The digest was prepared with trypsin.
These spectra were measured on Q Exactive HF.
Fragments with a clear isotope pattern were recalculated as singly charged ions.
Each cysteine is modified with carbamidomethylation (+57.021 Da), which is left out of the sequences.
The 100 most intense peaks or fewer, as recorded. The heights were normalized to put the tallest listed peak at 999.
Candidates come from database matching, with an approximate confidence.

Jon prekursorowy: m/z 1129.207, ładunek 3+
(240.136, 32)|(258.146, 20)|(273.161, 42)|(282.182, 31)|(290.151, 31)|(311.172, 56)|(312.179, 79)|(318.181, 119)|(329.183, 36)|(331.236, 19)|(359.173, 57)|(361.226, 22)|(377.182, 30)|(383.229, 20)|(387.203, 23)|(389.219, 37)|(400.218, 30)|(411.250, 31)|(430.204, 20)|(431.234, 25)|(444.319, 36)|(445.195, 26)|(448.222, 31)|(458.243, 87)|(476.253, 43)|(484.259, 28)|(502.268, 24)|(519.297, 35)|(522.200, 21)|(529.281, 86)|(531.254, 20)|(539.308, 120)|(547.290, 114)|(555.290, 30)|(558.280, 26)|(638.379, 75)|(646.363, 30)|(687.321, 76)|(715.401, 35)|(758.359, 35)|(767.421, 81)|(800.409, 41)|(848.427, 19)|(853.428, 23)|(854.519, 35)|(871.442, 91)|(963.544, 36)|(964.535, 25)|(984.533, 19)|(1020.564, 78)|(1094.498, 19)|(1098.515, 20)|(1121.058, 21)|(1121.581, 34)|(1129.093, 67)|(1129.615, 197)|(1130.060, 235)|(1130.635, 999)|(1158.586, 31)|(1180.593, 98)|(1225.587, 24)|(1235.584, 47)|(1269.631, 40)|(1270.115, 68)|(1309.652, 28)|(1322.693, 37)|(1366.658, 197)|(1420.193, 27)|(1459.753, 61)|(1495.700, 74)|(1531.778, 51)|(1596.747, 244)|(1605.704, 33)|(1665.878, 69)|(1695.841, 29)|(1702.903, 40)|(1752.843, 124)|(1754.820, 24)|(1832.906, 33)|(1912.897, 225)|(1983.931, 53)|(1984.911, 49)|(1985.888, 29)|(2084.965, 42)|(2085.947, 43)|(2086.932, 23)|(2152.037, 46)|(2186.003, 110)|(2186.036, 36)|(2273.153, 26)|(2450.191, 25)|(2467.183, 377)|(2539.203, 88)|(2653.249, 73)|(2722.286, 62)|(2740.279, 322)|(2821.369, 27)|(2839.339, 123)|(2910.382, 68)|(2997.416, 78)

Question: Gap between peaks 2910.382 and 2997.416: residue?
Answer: The gap comes to 87.034. The residue that fits is serine (S), residue mass 87.032.

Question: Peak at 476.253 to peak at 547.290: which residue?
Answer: Subtraction gives 71.037, which matches the residue mass of alanine (A) (71.037).

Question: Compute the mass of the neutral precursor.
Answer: 3384.599 Da, i.e. (m/z − 1.00728) × 3.

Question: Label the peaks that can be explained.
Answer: y_2 +HR at 312.179, y_3 +V at 411.250, y_5 +GA at 539.308, y_6 +V at 638.379, y_7 +E at 767.421, y_9 +PV at 963.544, y_10 +G at 1020.564, y_11 +C at 1180.593, y_12 +E at 1309.652, y_13 +G at 1366.658, y_14 +E at 1495.700, y_15 +T at 1596.747, y_16 +V at 1695.841, y_17 +G at 1752.843, y_18 +C at 1912.897, y_19 +A at 1983.931, y_20 +T at 2084.965, y_21 +T at 2186.003, y_24 +PLA at 2467.183, y_25++ +A at 1269.631, y_26 +D at 2653.249, y_27 +S at 2740.279, y_28 +V at 2839.339, y_28++ at 1420.193, y_29 +A at 2910.382, y_30 +S at 2997.416, b_3 +VAF at 318.181, b_4 +A at 389.219, b_5 +S at 476.253, b_6 +A at 547.290, b_7 +V at 646.363, b_9 +SD at 848.427, y_10-NH3++ at 502.268, y_24-NH3 at 2450.191, y_24-NH3++ at 1225.587, y_27-H2O at 2722.286, y_28-H2O at 2821.369, b_5-H2O at 458.243, b_6-H2O at 529.281, a_4 at 361.226, a_6 at 519.297, int(SAV-H2O) at 240.136, int(SAV) at 258.146, int(APL) at 282.182, int(AFA) at 290.151, int(ASAV) at 329.183, int(AFAS) at 377.182, int(PLAT) at 383.229

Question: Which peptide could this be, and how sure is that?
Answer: VAFASAVSDAPLATTACGVTEGECGPVEVGAVHR (very strong, 99%)